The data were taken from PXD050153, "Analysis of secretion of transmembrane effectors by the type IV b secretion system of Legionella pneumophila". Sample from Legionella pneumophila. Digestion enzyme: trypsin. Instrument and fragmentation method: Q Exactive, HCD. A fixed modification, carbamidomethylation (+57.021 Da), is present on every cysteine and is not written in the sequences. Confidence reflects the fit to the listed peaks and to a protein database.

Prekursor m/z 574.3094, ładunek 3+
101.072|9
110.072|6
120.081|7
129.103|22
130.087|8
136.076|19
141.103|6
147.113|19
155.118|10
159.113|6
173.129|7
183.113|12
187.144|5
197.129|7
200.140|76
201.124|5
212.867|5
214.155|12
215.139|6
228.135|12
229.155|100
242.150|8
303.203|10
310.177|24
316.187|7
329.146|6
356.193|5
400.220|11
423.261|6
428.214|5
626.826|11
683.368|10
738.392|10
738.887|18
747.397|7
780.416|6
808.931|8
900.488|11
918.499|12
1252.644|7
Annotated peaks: 101.072 Imm-Q, 129.103 y1-H2O, 130.087 y1-NH3, 136.076 Imm-Y, 147.113 y1, 187.144 internal IT-CO, 197.129 internal IT-H2O, 200.140 a2, 214.155 internal IQ-CO, 215.139 internal IT, 228.135 b2, 242.150 internal IQ, 310.177 y2, 356.193 b3, 423.261 y3, 626.826 y10++, 683.368 y11++, 738.392 y12-H2O++, 738.887 y12-NH3++, 747.397 y12++, 780.416 y6, 1252.644 y10
Sequence: NIQITENKDEIIYK
Confidence: 50%
Other possibilities: NIQITENKDELIYK (50%)
The sequence fits with Ile and with Leu.